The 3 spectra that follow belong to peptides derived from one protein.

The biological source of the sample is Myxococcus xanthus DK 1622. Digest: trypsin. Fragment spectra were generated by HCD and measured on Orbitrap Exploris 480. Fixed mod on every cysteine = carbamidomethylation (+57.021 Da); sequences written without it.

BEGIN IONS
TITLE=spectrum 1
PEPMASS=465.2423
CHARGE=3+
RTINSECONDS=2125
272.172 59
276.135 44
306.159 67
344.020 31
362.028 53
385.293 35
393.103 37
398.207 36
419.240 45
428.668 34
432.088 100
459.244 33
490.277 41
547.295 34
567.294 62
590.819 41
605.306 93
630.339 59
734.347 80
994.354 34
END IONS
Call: TVFQALEDAFPR
ID confidence: confident
Matched peaks: y2 = 272.172 | y3 = 419.240 | y4 = 490.277 | y5 = 605.306 | y6 = 734.347

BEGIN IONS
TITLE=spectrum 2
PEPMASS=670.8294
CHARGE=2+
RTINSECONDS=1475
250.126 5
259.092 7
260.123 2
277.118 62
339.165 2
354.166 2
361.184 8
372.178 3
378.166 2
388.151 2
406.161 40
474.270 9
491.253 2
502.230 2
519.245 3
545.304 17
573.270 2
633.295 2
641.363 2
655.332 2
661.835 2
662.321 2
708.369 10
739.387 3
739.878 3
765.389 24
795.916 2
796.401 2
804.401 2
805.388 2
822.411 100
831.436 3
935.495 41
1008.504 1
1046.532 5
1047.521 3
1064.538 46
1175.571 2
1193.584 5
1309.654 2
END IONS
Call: FEELGGYALEGR
ID confidence: confident
Matched peaks: y3 = 361.184 | y4 = 474.270 | y5 = 545.304 | y6 = 708.369 | y7 = 765.389 | y8 = 822.411 | y9 = 935.495 | y10 = 1064.538 | y11 = 1193.584 | b2 = 277.118 | b3 = 406.161 | b4 = 519.245 | b6 = 633.295 | y8-H2O = 804.401 | y8-NH3 = 805.388 | y10-H2O = 1046.532 | y10-NH3 = 1047.521 | y11-H2O = 1175.571 | b3-H2O = 388.151 | a3 = 378.166 | a4 = 491.253 | p-NH3(2+) = 662.321 | int. EE = 259.092 | int. EEL-H2O = 354.166 | int. EEL = 372.178

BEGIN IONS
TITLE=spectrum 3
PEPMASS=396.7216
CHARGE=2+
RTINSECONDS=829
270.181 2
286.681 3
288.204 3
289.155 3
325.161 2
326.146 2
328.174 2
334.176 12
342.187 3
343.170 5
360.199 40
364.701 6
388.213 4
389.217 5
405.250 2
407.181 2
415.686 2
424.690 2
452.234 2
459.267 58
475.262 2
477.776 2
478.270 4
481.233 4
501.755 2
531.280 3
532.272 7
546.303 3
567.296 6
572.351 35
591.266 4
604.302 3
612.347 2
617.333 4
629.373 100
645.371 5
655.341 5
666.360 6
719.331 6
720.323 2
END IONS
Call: YGLVQGR
ID confidence: confident
Matched peaks: y3 = 360.199 | y4 = 459.267 | y5 = 572.351 | y5(2+) = 286.681 | y6 = 629.373 | b3 = 334.176 | y3-H2O = 342.187 | y3-NH3 = 343.170 | y6-NH3 = 612.347 | p-NH3(2+) = 388.213 | int. GLV = 270.181

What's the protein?
Probable ATP-binding protein YbiT (MXAN_0622, Q1DEN3).

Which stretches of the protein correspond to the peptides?
YGLVQGR (122-128), FEELGGYALEGR (129-140), TVFQALEDAFPR (405-416).

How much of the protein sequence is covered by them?
covered=31; length=540 residues; coverage=6%